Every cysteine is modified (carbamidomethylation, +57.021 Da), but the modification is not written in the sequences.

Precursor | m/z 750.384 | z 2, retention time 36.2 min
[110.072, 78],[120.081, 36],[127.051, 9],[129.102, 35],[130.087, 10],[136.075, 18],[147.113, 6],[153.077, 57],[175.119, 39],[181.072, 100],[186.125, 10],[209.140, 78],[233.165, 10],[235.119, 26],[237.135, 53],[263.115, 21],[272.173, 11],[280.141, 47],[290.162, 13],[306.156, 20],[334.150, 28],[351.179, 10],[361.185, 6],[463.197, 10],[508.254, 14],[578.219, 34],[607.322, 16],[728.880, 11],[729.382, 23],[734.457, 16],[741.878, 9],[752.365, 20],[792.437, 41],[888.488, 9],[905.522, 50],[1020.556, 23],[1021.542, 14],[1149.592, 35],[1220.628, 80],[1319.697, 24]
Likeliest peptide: [Carbamyl]-HVAEDLGKVFGER
Match probability: 0.99
Also possible: nothing close
Modified residues: carbamylation on the N-terminus
Formula: C65H102N20O21
Explained intensity: 59%
Cleavages seen: 10 of 12
From protein: Trifunctional enzyme subunit alpha, mitochondrial (HADHA, P40939)
Protein positions: 598-610
Stretches of unproven order: G7-K8, G11-E12
Assigned peaks: 110.072 = imm. H, 120.081 = imm. F, 153.077 = a1, 175.119 = y1, 181.072 = b1, 186.125 = internal GK, 280.141 = b2, 351.179 = b3, 361.185 = y3, 508.254 = y4, 607.322 = y5, 741.878 = precursor-NH3(2+), 792.437 = y7, 888.488 = y8-NH3, 905.522 = y8, 1020.556 = y9, 1149.592 = y10, 1220.628 = y11, 1319.697 = y12

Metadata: Derived from Homo sapiens. Conditions of this sample: material: lung tissue; clinical group: lung squamous cell carcinoma tumor; method: label-free LC-MS/MS, Q Exactive, basic reversed-phase fractionation; fraction: bRPLC fraction 08. The peptides result from digestion with trypsin. Fragmentation | HCD.